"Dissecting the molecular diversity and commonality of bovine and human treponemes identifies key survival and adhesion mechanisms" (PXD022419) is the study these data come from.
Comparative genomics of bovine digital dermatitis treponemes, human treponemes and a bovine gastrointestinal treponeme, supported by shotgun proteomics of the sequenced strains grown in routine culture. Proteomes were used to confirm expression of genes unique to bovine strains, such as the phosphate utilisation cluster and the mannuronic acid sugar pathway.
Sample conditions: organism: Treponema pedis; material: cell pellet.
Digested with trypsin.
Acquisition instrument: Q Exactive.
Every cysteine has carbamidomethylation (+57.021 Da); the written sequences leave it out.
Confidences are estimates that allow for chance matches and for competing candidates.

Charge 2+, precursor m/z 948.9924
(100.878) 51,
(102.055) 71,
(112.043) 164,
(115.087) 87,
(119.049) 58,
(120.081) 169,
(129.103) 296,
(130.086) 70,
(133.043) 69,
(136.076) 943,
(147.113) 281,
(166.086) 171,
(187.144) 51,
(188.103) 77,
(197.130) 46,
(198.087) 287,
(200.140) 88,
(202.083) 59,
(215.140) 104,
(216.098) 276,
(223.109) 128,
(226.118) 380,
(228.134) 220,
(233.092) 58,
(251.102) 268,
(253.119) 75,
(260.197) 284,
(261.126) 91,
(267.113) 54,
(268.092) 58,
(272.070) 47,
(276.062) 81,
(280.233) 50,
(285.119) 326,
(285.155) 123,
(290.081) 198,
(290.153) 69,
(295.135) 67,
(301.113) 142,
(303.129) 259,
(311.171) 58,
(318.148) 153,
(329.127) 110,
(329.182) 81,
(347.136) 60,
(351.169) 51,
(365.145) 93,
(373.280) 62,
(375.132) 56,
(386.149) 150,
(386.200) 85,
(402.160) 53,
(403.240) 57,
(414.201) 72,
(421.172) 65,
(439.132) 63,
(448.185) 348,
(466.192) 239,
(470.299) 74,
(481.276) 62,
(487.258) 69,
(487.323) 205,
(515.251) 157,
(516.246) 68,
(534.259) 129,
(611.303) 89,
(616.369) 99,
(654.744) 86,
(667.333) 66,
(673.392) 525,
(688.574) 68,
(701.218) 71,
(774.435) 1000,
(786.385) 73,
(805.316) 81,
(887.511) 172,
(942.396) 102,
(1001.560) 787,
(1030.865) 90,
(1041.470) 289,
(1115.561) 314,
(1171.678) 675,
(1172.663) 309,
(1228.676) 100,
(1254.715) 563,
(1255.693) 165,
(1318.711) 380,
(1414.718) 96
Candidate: YSNTLM[+15.9949]GINITGENLLK
Posterior probability: 0.99
Not ruled out: none
PTMs: oxidation on M6
Molecular formula: C82H137N21O28S
Theoretical neutral mass: 1895.9663 Da
Matched intensity: 59%
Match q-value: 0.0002
Precursor neutral mass: 1895.970 Da
Fragment assignments: y_7 = 774.435, imm Y = 136.076, y_9 = 1001.560, y_6 = 673.392, y_12 = 1318.711, b_4-H2O = 448.185, int SNT-H2O = 285.119, y_1-H2O = 129.103, int NT-H2O = 198.087, y_2 = 260.197, y_1 = 147.113, int NT = 216.098, b_2 = 251.102, int SNT = 303.129, b_4 = 466.192, int IN = 228.134, y_4 = 487.323, y_8 = 887.511, int LM[+15.9949]G = 318.148, int GEN = 301.113, a_2 = 223.109, int GIN = 285.155, int TL = 215.140, y_5 = 616.369, b_3 = 365.145, int LM[+15.9949] = 261.126, int IN-CO = 200.140, int NITG = 386.200, int NTL = 329.182, int NT-CO = 188.103, y_4-NH3 = 470.299, imm E = 102.055, y_1-NH3 = 130.086, y_3 = 373.280, b_3-H2O = 347.136, int SN = 202.083, b_2-H2O = 233.092, int NTL-H2O = 311.171, int TGEN = 402.160, int TL-CO = 187.144, int TL-H2O = 197.130